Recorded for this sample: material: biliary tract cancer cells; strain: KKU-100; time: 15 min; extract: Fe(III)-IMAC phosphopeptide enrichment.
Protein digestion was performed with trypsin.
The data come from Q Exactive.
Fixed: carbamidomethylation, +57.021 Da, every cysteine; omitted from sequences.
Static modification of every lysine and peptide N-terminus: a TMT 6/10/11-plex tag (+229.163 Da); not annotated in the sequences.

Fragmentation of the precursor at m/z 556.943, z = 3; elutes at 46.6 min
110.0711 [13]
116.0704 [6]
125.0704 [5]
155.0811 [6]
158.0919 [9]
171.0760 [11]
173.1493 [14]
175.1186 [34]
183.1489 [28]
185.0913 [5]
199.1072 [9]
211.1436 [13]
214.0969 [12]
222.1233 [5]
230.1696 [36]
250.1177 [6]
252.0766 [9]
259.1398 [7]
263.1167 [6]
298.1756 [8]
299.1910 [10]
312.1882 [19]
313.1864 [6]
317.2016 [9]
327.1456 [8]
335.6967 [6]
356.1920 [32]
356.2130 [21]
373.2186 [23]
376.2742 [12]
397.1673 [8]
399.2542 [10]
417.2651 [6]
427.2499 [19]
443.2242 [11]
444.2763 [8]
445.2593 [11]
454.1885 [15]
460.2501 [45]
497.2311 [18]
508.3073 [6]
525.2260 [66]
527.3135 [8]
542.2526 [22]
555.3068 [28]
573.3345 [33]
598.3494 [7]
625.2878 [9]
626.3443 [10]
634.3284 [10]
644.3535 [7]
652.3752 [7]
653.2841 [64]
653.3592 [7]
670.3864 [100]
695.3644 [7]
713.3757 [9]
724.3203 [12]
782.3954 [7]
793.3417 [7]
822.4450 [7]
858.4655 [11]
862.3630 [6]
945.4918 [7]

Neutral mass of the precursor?
1667.807 Da = 3 × (m/z − 1.00728).

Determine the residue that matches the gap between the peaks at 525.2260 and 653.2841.
The residue mass of glutamine (Q) is 128.0586, which matches the gap of 128.0581.

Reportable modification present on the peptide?
Yes, phosphorylation on S1.

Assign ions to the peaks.
ion	m/z
y(1)-NH3	158.0919
y(1)	175.1186
internal PL-CO	183.1489
internal SP	185.0913
internal TP	199.1072
internal PL	211.1436
whole tag	230.1696
y(2)-NH3	259.1398
internal PLS	298.1756
internal TPL	312.1882
y(6) 2+	335.6967
y(3)-NH3	356.1920
b(2)-H3PO4	356.2130
y(3)	373.2186
b(1)	397.1673
b(3)-H3PO4	427.2499
y(4)-NH3	443.2242
b(2)	454.1885
y(4)	460.2501
a(3)	497.2311
b(3)	525.2260
b(4)-H3PO4	555.3068
y(5)	573.3345
a(4)	625.2878
b(5)-H3PO4	626.3443
y(6)-H2O	652.3752
b(4)	653.2841
y(6)-NH3	653.3592
y(6)	670.3864
b(6)-H3PO4	713.3757
b(5)	724.3203
b(6)-H2O	793.3417
y(8)	858.4655
y(9)	945.4918

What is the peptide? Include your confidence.
#1 S(ph)GAQASSTPLSPTR (0.99)

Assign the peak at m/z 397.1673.
m/z 397.1673 is due to b(1), that is, the first residue (S), charge 1+.

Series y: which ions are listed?
y1, y3, y4, y5, y6, y8 and y9.